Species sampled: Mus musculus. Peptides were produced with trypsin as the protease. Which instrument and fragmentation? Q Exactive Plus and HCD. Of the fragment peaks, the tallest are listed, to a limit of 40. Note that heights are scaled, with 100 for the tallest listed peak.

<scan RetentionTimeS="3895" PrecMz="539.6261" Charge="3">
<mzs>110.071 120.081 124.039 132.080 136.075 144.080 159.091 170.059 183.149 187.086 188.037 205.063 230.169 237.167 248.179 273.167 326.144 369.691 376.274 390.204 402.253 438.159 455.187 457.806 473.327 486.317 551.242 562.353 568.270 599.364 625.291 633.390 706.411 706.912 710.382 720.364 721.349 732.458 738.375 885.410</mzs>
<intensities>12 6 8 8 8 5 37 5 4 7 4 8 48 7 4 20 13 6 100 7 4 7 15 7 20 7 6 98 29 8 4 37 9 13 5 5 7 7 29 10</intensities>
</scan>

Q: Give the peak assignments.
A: 376.274 (y1); 562.353 (y2); 230.169 (tag ion); 633.390 (y3); 159.091 (Imm-W); 738.375 (b8); 568.270 (b6); 273.167 (y2-NH3 2+); 455.187 (int PGGNE); 326.144 (int PGGN); 885.410 (b9); 205.063 (int GM(+15.99)); 721.349 (b8-NH3); 732.458 (y4); 551.242 (b6-NH3); 710.382 (a8); 720.364 (b8-H2O); 183.149 (a2)

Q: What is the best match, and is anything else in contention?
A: LPGGNEIGM(+15.99)VAWK(+229.16) (near certain)